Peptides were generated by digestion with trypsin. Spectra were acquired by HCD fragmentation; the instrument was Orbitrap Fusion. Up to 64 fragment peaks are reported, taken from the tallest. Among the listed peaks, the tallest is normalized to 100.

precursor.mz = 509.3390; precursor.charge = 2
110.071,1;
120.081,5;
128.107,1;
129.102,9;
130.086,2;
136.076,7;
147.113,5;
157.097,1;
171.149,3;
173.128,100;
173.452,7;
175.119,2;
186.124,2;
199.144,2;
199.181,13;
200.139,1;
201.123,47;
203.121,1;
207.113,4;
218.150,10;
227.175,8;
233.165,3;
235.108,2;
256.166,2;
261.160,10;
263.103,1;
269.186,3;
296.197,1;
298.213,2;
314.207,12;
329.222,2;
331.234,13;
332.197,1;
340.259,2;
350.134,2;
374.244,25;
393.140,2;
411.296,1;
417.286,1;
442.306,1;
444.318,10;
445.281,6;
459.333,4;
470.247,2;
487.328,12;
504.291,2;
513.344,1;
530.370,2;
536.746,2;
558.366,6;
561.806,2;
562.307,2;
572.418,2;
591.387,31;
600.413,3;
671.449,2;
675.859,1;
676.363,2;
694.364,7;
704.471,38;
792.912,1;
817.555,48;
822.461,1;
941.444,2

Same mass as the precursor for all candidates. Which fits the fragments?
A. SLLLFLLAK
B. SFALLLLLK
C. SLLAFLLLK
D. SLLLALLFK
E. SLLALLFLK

Choose A, SLLLFLLAK. Totals of matched b and y ions: 10 for A, 2 for B, 5 for C, 7 for D and 5 for E.

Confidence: near certain
Fragment ions: 173.13 [a2], 817.56 [y7], 201.12 [b2], 704.47 [y6], 591.39 [y5], 374.24 [internal LLF], 331.23 [y3], 199.18 [internal LL-CO], 314.21 [b3], 487.33 [internal LLLF], 261.16 [internal LF], 218.15 [y2], 444.32 [y4], 129.10 [y1-H2O], 227.18 [internal LL], 445.28 [internal FLLA], 120.08 [imm(F)], 147.11 [y1], 233.17 [internal LF-CO], 298.21 [internal LLA], 130.09 [y1-NH3], 340.26 [internal LLL], 296.20 [y5²⁺], 200.14 [y2-H2O]